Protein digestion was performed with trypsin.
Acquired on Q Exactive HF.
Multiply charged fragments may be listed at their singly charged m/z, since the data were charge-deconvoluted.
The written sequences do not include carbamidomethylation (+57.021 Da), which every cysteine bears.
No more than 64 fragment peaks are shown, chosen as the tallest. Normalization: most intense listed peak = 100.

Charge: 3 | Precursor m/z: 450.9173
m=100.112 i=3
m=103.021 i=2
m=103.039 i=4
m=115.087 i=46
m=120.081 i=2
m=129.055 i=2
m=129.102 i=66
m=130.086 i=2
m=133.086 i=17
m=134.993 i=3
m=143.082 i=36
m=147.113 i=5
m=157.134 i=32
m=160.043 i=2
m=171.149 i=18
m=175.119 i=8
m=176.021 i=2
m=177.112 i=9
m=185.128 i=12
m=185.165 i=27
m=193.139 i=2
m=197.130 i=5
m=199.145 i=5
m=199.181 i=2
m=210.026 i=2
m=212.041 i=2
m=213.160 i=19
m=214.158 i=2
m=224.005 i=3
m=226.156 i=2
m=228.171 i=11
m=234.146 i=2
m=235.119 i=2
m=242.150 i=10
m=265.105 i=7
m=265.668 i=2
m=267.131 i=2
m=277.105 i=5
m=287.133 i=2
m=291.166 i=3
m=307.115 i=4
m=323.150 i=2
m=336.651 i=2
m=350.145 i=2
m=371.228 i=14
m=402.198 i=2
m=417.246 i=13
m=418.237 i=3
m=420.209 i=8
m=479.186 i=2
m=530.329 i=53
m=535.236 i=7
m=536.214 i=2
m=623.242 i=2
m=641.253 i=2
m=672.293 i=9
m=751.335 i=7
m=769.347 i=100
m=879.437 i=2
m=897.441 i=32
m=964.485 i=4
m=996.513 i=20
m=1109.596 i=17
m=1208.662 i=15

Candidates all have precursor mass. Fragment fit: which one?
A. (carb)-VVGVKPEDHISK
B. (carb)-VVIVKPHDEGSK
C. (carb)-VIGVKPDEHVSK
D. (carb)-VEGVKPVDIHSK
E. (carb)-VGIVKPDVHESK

B

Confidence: 90%
Peak identities:
- y1, 147.11
- y2, 234.15
- y3, 291.17
- y4, 420.21
- y5, 535.24
- y6, 672.29
- y6^2, 336.65
- y7, 769.35
- y8, 897.44
- y9, 996.51
- y10, 1109.60
- y11, 1208.66
- b1, 143.08
- b2, 242.15
- y1-H2O, 129.10
- y1-NH3, 130.09
- y4-H2O, 402.20
- y7-H2O, 751.34
- y8-H2O, 879.44
- a1, 115.09
- a2, 214.16
- int. VI-CO, 185.17
- int. VI, 213.16
- int. KP, 226.16
- int. VK, 228.17
- int. PH, 235.12
- int. PHD, 350.15
- int. PHDE, 479.19
- int. PHDEG, 536.21
- int. PHDEGS, 623.24